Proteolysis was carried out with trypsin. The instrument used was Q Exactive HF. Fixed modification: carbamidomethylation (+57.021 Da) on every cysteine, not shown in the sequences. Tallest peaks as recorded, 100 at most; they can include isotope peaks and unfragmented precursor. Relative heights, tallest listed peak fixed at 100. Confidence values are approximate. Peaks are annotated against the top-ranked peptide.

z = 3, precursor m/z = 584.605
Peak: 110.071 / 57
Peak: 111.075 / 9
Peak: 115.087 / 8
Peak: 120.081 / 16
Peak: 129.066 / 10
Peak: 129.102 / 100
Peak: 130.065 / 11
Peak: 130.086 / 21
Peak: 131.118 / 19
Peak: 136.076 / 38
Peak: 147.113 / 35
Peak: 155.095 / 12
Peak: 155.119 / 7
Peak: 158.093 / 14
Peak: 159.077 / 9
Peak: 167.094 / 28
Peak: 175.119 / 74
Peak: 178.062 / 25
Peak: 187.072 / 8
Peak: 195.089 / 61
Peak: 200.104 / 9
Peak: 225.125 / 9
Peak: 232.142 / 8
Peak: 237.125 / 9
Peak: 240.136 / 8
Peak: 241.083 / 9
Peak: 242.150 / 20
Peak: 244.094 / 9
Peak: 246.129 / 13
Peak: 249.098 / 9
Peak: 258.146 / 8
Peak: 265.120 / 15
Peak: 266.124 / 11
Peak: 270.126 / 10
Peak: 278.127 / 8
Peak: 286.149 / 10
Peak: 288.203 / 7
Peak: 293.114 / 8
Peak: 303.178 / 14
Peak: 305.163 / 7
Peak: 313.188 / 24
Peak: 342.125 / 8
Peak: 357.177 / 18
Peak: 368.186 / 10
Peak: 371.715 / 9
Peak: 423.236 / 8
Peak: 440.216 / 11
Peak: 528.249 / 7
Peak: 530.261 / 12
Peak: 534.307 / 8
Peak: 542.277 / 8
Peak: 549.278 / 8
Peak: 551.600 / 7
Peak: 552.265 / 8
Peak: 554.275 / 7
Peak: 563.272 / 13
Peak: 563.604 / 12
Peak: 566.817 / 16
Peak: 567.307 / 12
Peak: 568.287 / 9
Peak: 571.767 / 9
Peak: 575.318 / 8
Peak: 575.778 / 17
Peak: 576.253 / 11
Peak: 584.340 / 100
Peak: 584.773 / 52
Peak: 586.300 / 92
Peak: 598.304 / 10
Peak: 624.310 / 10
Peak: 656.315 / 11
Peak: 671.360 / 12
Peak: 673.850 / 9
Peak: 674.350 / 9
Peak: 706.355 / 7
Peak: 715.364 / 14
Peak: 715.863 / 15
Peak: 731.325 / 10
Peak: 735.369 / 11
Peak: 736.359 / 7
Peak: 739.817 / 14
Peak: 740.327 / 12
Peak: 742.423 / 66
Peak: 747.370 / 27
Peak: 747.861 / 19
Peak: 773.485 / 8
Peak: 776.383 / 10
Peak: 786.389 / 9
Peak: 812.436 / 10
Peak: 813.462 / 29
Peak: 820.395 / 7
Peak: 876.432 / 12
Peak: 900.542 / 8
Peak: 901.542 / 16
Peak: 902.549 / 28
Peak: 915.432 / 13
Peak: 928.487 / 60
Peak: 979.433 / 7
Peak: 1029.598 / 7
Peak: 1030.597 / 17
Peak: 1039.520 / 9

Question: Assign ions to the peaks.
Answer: 175.12 (y1), 288.20 (y2), 598.30 (y4), 735.37 (y5), 368.19 (y5 2+), 979.43 (y7), 554.28 (y8 2+), 656.32 (y10 2+), 195.09 (b2), 342.13 (b3), 158.09 (y1-NH3), 534.31 (y4-CH4SO), 786.39 (y6-CH4SO), 915.43 (y7-CH4SO), 624.31 (y10-CH4SO 2+), 278.13 (b3-CH4SO), 167.09 (a2), 563.27 (precursor-CH4SO 3+), 110.07 (imm(H)), 120.08 (imm(F)), 136.08 (imm(Y)), 111.08 (imm(H) M+1), 563.60 (precursor-CH4SO 3+ M+1)

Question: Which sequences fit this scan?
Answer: GHM[Oxidation]VGFKEDHYM[Oxidation]LR
Posterior probability: 99%
Competing matches: none found

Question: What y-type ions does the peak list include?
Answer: y1, y2, y4, y5, y7, y8 and y10.